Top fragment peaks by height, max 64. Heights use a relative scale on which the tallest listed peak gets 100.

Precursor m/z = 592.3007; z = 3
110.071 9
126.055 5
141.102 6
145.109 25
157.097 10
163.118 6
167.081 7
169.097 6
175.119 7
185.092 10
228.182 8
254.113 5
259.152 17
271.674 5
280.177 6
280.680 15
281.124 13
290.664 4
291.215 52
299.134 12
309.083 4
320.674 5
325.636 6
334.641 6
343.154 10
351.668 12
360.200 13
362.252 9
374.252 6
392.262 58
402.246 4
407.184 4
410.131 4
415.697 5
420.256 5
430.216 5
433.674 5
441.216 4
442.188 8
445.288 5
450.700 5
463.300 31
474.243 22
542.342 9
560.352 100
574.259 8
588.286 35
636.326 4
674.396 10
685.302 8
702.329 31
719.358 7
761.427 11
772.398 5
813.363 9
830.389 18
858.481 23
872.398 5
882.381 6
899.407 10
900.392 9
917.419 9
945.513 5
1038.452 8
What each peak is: y_1 +K[iTRAQ4plex] = 291.215; y_2 +T = 392.262; y_3 +A = 463.300; y_4 +P = 560.352; y_4²⁺ = 280.680; y_5 +N = 674.396; y_6 +S = 761.427; y_7 +P = 858.481; y_8 +S = 945.513; b_1 +[iTRAQ4plex]-N = 259.152; b_2 +T = 360.200; b_3 +N = 474.243; b_4 +N = 588.286; b_5 +N = 702.329; b_6 +Q = 830.389; b_7 +S = 917.419; y_2-H2O = 374.252; y_3-H2O = 445.288; y_4-H2O = 542.342; y_4-H2O²⁺ = 271.674; b_5-NH3 = 685.302; b_6-NH3 = 813.363; b_7-H2O = 899.407; b_7-NH3 = 900.392; internal PA-CO = 141.102; internal SP-CO = 157.097; internal SP-H2O = 167.081; internal PA = 169.097; internal SP = 185.092; internal PSN-H2O = 281.124; internal PSN = 299.134; tag ion = 145.109
First choice: [iTRAQ4plex]-NTNNNQSPSNPATK[iTRAQ4plex] (high, 99%)
Chemical formula: C66[13C]6H119N23[15N]2O27
Calculated mass: 1773.8849 Da
Bond coverage: 13 of 13
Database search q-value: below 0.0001
Observed mass: 1773.880 Da

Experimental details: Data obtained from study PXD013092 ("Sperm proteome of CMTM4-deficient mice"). Sample source (organism): Mus musculus. Recorded for this sample: material: sperm; itraq mix: Cmtm4 knockout and wild type. Peptides were generated by digestion with trypsin. MS instrument: Q Exactive.